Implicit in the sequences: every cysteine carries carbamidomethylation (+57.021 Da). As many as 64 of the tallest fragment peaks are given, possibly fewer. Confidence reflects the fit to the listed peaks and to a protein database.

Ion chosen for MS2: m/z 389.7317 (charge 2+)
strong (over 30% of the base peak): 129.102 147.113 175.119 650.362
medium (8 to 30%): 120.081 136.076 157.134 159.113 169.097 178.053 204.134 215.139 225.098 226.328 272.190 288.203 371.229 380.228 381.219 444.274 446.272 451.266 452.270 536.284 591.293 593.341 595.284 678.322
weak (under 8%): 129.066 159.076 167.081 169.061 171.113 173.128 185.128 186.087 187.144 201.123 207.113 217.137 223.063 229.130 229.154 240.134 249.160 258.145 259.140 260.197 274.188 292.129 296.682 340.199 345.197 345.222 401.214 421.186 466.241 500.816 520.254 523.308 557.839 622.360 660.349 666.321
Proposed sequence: KGFSIAR [0.98]
Mods: none
Chemical formula: C35H59N11O9
Monoisotopic mass: 777.4497 Da
Error: -1.1 ppm
Backbone bonds with an ion: 4 of 6
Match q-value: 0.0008
Source protein: Gamma-synuclein (Sncg, Q63544)
Organism: Rattus norvegicus
Neutral mass: 777.449 Da
Order not shown by the fragments: S4-A6
Identified fragments: 650.362 (y6) | 175.119 (y1) | 120.081 (imm. F) | 593.341 (y5) | 446.272 (y4) | 169.097 (b2-NH3) | 381.219 (p-NH3²⁺) | 292.129 (internal-GFS) | 229.130 (y2-NH3)

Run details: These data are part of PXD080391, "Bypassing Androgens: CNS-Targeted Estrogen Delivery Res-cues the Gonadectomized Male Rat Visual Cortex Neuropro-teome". Organism: Rattus norvegicus. The study asks how androgen deprivation by orchiectomy changes the visual cortex proteome of male Brown Norway rats. It also tests whether brain-targeted estradiol delivery from DHED prodrug eye drops reverses these changes. The discovery comparison is intact (naive) versus orchiectomized rats, n=5 each; a second set compares orchiectomized rats given DHED or vehicle eye drops for 21 days. Visual cortex homogenized in 8 M urea, reduced, alkylated, trypsin digested, C18 cleanup; nanoLC on PepMap Neo C18 with Orbitrap Exploris 480, positive mode, DDA (90 min gradient) and DIA (60 min, variable 8 m/z windows). Recorded for this sample: strain: Brown Norway; material: visual cortex. The digestion used trypsin. The peptides were measured on Orbitrap Exploris 480.